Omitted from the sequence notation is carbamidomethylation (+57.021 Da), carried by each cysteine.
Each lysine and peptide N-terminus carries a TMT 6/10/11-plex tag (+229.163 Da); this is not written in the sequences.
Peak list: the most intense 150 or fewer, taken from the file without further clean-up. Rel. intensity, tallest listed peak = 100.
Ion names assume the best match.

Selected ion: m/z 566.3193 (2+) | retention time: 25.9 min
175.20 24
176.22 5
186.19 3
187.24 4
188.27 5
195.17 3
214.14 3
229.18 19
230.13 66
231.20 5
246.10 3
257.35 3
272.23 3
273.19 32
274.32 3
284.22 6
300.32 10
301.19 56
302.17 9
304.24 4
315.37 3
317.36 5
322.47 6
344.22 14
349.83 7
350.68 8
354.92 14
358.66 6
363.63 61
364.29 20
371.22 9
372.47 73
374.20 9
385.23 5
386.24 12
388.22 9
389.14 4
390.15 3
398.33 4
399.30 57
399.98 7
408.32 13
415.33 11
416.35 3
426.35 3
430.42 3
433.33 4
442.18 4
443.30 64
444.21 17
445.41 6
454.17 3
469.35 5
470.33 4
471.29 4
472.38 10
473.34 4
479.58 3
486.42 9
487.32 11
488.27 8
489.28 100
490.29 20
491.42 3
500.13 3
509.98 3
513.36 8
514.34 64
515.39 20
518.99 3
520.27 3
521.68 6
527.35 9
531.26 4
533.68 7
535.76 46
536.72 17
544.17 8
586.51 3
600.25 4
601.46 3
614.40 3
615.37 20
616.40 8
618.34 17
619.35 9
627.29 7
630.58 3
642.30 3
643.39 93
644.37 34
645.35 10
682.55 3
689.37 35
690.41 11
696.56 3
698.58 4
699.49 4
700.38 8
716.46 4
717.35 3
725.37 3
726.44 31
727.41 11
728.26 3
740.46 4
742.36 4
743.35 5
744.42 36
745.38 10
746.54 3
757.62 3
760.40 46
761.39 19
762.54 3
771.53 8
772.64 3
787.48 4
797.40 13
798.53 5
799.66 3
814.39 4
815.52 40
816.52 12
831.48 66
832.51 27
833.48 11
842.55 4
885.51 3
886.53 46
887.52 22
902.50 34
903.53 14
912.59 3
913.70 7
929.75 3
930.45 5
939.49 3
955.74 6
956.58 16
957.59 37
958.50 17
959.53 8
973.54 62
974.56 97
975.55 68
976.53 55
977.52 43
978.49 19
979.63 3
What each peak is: 175.20 y1 +R, 246.10 y2 +A, 388.22 y4 +AA, 489.28 y5 +T, 618.34 y6 +E, 689.37 y7 +A, 760.40 y8 +A, 831.48 y9 +A, 301.19 b1 +A, 443.30 b3 +AA, 514.34 b4 +A, 643.39 b5 +E, 744.42 b6 +T, 815.52 b7 +A, 886.53 b8 +A, 957.59 b9 +A, 229.18 y2-NH3, 371.22 y4-NH3, 471.29 y5-H2O, 742.36 y8-H2O, 743.35 y8-NH3, 814.39 y9-NH3, 726.44 b6-H2O, 797.40 b7-H2O, 939.49 b9-H2O, 273.19 a1, 344.22 a2, 415.33 a3, 486.42 a4, 615.37 a5, 444.21 b3 M+1, 490.29 y5 M+1, 515.39 b4 M+1, 619.35 y6 M+1, 644.37 b5 M+1, 690.41 y7 M+1, 727.41 b6-H2O M+1, 745.38 b6 M+1, 761.39 y8 M+1, 798.53 b7-H2O M+1, 816.52 b7 M+1, 832.51 y9 M+1, 887.52 b8 M+1, 958.50 b9 M+1
Shortlist:
1) AAAAETAAAR (prob. 0.99)
Modifications: only the fixed ones
Molecular formula: C44[13C]4H83N14[15N]O16
Monoisotopic mass: 1130.6247 Da
Precursor mass error: -0.6 ppm
Share of listed intensity explained: 49%
Cleavages seen: 9 of 9
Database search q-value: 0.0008
Protein: Uncharacterized protein (PCAL00307_LOCUS4701, A0A7S3ZNX9)
Protein positions: 87-96

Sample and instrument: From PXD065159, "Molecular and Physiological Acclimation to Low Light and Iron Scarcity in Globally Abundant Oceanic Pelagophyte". This one is from Pelagomonas calceolata. Digest: trypsin. Acquisition details: instrument LTQ Orbitrap Velos, fragmentation CID. Expect fragment mass errors of up to 0.5 m/z.